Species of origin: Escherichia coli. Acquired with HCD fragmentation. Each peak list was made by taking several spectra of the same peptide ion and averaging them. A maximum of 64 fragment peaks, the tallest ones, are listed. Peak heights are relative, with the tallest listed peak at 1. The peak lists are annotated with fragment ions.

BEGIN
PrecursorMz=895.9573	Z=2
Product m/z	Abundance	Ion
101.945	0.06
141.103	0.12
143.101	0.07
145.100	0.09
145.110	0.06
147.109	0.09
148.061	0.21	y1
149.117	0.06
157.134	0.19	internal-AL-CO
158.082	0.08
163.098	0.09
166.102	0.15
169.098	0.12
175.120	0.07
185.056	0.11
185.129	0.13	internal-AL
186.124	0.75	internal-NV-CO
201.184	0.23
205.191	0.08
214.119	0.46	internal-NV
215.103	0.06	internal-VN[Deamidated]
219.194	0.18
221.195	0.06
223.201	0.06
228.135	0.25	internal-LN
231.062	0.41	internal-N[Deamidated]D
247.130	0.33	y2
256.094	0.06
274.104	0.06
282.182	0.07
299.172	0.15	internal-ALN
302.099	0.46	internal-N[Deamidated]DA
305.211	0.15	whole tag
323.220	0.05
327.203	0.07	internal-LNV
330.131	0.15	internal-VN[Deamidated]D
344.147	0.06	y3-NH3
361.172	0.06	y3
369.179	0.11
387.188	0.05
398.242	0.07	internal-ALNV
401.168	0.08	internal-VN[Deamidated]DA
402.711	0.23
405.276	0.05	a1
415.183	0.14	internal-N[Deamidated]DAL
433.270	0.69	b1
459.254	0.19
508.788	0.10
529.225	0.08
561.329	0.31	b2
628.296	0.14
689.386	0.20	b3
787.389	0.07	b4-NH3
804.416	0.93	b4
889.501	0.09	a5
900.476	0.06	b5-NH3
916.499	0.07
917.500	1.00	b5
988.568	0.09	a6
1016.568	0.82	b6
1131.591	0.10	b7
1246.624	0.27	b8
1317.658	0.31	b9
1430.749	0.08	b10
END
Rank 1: [iTRAQ8plex]-QQQDLVN[Deamidated]DALNVE, 99%
Modified residues: an iTRAQ 8-plex tag on the N-terminus and deamidation on N7 | Matched intensity: 76% | Backbone bonds with an ion: 12 of 12 | Protein's organism: Escherichia coli | Residues the ladder does not order: none